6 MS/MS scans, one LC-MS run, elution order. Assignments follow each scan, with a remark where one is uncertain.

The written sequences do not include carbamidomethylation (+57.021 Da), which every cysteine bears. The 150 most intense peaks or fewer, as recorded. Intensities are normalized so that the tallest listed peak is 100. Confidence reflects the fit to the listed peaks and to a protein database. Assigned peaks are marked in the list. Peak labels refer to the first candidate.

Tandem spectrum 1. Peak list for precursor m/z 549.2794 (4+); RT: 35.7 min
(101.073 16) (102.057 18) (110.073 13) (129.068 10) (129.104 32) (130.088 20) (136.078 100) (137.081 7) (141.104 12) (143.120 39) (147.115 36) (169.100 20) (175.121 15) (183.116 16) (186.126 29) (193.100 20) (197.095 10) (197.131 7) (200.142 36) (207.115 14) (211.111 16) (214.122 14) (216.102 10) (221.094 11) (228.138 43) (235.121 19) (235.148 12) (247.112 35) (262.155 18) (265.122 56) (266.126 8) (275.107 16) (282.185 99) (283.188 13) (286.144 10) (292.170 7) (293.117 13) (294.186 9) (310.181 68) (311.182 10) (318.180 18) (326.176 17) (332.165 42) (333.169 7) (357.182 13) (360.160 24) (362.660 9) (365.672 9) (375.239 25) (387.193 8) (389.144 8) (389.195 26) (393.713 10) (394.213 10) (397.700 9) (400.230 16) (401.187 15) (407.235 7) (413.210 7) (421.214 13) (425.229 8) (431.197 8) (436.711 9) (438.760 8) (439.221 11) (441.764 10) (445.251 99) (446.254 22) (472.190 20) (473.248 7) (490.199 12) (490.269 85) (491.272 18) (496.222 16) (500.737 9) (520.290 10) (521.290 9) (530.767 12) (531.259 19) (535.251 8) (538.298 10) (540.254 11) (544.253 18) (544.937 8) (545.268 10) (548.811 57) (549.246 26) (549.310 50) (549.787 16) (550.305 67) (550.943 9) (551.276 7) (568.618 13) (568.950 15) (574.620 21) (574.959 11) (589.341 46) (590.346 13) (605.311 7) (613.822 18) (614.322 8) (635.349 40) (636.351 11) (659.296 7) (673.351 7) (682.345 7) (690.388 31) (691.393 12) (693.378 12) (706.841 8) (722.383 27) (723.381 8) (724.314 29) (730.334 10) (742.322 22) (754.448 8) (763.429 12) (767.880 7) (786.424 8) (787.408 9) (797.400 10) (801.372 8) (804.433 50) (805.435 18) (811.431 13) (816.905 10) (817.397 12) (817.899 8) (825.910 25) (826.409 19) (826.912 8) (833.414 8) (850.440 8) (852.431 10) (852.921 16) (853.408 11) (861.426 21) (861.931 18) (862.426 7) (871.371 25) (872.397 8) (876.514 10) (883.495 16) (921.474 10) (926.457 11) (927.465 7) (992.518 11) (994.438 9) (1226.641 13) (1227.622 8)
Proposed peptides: unidentified

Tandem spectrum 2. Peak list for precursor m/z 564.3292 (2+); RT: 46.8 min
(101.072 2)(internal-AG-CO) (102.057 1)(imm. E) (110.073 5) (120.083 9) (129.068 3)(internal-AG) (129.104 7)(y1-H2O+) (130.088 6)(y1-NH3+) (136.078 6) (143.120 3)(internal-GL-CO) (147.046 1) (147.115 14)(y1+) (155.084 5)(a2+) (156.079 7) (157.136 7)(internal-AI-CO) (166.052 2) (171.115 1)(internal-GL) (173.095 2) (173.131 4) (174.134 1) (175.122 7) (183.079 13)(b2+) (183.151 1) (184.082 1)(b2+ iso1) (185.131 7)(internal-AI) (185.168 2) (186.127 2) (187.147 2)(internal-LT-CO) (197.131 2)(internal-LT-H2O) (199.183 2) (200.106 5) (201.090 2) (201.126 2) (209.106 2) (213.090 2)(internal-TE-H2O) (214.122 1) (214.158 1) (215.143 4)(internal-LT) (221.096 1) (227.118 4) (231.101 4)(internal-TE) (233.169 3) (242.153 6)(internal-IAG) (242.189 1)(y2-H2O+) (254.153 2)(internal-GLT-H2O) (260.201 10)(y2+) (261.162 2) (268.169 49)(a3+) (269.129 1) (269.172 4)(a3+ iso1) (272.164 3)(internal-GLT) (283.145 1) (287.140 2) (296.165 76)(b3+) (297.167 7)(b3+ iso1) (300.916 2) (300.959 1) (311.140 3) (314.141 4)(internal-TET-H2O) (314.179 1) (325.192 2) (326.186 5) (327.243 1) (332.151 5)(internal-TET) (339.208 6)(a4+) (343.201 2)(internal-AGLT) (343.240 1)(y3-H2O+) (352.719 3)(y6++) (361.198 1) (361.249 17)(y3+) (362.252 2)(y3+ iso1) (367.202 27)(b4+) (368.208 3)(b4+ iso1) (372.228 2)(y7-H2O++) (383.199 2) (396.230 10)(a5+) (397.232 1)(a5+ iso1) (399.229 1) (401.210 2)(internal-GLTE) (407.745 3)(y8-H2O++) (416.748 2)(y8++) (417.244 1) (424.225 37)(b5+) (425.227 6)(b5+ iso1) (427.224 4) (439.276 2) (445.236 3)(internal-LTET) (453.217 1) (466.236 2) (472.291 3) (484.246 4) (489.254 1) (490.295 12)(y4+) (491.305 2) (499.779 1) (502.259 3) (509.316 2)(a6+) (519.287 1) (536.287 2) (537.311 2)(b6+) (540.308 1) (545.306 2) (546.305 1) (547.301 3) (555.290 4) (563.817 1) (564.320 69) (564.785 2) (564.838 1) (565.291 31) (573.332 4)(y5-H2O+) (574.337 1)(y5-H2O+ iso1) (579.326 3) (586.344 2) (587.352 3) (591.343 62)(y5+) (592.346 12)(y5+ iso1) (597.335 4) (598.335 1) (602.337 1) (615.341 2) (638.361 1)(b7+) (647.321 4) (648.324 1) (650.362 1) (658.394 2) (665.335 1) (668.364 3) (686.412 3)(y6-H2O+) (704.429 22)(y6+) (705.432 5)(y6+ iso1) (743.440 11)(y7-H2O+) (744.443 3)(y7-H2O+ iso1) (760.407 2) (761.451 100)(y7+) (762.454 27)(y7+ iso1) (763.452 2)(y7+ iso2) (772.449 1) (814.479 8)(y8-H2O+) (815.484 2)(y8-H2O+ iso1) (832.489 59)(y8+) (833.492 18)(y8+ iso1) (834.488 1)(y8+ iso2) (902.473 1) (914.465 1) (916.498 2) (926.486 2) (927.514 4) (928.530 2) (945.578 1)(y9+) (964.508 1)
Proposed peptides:
1. [Glu->pyro-Glu]-EAIAGLTETLK - 75%
2. something else - 25%

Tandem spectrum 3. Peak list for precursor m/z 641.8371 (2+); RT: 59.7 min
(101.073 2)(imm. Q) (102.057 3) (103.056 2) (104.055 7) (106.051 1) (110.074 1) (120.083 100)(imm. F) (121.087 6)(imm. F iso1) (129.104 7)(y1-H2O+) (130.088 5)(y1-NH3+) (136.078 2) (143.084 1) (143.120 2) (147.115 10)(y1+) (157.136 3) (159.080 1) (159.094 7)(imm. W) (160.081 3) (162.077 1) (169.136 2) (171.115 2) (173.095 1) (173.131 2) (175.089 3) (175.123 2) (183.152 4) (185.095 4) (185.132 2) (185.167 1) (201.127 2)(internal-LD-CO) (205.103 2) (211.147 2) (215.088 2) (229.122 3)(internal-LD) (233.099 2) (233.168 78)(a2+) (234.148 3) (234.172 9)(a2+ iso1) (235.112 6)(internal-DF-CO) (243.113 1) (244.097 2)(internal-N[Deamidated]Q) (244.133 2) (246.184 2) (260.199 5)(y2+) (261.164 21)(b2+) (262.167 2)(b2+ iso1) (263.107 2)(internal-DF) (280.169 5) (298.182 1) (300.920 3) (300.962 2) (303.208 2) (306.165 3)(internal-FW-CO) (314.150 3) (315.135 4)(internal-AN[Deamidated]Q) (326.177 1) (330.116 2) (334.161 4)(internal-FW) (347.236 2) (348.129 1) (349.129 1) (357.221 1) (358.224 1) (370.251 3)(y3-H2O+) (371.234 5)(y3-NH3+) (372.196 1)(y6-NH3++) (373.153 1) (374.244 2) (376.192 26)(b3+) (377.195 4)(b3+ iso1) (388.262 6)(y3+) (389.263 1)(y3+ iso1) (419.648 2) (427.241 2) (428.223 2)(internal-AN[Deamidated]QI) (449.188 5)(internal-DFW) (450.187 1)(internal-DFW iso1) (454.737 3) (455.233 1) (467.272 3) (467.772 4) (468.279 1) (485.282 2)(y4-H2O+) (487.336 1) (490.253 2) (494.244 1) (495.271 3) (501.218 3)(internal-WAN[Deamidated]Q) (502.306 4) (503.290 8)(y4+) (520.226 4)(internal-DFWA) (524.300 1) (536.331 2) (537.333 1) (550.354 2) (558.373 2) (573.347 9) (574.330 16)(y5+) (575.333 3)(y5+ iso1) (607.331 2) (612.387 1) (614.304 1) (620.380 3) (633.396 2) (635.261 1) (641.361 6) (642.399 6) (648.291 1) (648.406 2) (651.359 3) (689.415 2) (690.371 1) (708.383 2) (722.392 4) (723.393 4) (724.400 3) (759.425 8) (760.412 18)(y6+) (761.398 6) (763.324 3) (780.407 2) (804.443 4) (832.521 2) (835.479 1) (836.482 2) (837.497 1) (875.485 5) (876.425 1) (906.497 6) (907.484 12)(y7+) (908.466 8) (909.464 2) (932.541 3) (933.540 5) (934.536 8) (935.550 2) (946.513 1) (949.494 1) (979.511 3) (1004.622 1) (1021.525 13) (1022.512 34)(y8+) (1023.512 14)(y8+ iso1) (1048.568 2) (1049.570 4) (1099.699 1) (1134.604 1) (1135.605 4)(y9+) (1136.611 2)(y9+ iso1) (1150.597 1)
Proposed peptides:
1. FLDFWAN[Deamidated]QIK - 95%
Mods: deamidation on N7
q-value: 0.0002
Protein: Coproporphyrin III ferrochelatase (hemH, A0A2X0R689)

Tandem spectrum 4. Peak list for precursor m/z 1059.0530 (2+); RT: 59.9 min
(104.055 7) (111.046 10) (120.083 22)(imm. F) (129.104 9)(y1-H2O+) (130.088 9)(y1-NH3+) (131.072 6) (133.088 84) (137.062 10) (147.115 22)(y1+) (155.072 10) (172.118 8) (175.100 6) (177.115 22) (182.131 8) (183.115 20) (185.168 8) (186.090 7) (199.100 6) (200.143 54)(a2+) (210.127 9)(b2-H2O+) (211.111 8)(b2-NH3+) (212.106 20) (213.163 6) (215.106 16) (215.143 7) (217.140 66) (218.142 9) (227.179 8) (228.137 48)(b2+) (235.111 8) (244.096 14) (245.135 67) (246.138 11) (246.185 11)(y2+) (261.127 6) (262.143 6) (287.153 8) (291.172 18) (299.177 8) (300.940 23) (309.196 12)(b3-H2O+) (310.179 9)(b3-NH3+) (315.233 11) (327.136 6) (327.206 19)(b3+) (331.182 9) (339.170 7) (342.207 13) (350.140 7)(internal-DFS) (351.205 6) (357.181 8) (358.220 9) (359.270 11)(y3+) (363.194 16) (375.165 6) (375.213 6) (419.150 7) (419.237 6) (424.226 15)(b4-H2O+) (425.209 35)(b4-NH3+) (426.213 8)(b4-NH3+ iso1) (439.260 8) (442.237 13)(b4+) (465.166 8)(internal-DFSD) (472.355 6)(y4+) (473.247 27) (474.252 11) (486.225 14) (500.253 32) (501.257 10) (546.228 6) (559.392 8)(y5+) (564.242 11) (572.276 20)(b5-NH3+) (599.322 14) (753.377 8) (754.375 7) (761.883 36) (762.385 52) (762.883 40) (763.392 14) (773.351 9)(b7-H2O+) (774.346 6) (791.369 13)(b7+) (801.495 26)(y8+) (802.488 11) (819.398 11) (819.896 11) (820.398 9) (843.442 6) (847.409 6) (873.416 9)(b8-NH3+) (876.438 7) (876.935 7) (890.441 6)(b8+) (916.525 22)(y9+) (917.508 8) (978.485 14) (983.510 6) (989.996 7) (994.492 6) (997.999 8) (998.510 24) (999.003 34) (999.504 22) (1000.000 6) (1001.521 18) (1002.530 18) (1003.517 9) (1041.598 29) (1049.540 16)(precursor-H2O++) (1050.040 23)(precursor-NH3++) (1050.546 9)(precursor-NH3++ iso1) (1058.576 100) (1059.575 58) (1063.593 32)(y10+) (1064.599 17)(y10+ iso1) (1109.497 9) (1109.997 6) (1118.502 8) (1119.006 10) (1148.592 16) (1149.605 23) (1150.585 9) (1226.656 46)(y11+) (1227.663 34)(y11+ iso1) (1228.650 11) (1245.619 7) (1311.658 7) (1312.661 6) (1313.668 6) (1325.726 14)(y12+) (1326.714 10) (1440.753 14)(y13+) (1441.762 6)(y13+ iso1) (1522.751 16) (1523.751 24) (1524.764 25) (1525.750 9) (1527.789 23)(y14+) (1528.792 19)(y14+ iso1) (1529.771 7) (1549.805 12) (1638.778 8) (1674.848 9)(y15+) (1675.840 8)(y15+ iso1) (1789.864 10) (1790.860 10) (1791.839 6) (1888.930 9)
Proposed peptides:
1. QVVDFSDVYFDGGQSLLVK via the M+1 peak - 99%
Mods: none
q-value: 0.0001

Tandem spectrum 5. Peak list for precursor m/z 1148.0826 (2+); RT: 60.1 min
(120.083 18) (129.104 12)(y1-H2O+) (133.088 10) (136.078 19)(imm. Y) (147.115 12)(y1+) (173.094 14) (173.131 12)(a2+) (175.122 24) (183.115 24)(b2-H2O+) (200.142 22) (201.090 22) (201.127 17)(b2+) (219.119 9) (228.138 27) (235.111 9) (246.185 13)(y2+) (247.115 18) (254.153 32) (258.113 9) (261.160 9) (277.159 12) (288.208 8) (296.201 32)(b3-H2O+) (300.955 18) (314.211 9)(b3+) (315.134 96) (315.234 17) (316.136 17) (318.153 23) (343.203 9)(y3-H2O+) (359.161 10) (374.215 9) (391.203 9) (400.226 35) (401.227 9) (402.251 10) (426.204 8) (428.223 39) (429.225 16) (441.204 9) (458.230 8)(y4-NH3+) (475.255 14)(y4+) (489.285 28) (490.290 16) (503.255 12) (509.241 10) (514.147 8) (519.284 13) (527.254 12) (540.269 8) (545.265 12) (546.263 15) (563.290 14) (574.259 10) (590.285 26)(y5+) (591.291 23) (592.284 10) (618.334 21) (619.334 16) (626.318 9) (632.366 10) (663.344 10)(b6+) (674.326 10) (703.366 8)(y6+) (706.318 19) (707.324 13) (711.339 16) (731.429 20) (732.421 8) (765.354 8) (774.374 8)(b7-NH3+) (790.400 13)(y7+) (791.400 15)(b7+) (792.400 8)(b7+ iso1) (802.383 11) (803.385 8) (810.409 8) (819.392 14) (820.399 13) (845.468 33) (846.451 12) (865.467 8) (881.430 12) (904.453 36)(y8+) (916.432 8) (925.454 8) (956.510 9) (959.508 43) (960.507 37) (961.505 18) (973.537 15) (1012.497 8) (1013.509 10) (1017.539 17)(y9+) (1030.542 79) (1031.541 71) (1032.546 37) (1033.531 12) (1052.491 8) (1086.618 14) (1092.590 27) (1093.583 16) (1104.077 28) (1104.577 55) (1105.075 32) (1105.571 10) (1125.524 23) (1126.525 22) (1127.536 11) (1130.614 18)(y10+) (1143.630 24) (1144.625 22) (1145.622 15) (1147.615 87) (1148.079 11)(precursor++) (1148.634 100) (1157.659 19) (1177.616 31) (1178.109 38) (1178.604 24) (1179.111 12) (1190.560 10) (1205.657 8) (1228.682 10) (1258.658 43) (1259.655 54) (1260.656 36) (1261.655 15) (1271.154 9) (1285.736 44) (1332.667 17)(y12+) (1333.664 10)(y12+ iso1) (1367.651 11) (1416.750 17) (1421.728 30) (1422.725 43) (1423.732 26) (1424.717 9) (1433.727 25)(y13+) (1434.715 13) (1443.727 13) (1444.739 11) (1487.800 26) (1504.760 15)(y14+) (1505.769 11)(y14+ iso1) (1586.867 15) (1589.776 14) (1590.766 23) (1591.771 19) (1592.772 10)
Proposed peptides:
1. VTIYADQATSDLINSIN[Deamidated]NDVK - 95%
Mods: deamidation on N17
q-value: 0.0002
Protein: Isoleucine--tRNA ligase (ileS, A0A1D2JR27)

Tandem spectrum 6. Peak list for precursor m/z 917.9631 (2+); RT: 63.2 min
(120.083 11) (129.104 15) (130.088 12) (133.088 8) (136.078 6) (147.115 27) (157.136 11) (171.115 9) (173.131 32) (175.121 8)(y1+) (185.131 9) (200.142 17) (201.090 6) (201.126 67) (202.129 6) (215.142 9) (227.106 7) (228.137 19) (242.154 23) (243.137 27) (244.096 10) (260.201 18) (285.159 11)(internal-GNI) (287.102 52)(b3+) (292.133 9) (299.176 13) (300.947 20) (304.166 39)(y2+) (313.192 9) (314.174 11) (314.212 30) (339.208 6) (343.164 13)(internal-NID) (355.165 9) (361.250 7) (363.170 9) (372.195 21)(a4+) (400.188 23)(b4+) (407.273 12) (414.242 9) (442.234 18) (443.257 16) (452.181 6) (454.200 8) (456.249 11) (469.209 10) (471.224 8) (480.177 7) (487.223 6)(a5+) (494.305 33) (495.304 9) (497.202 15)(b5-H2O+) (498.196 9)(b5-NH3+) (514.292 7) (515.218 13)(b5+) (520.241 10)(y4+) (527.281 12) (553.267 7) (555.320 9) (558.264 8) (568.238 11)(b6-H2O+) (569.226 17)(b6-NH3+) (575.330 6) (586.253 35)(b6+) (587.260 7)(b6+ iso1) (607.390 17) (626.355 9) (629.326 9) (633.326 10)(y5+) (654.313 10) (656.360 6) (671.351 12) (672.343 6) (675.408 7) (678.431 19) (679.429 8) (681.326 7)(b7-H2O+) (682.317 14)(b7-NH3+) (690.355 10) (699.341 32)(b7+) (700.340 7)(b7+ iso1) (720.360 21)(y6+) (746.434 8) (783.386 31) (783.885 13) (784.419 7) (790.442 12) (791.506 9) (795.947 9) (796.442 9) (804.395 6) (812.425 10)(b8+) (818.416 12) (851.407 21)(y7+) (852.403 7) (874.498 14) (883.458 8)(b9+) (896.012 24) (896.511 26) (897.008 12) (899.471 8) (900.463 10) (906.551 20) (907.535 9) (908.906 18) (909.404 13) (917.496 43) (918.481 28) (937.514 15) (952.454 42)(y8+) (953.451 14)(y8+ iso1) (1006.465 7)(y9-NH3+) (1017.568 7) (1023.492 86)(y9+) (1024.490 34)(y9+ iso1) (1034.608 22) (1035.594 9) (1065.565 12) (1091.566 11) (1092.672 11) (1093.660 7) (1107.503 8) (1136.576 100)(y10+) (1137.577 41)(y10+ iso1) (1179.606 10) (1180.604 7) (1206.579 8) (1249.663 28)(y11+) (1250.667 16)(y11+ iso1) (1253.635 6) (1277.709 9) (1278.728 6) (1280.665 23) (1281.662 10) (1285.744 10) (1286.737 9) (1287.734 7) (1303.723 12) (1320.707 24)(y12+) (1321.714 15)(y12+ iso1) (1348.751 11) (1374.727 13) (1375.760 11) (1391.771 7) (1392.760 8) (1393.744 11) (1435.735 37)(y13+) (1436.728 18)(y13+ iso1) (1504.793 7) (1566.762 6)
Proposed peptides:
1. N[Deamidated]GNIDAIIATMSITDER - 75%
2. NGN[Deamidated]IDAIIATMSITDER - 25%
Too few site-determining ions to place the modification firmly.

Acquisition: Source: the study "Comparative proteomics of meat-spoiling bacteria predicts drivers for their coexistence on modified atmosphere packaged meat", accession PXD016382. The sample: material: bacterial cells; medium: meat simulation medium; time: exponential growth phase. Digestion enzyme: trypsin. Mass spectrometer Q Exactive HF-X, fragmentation HCD.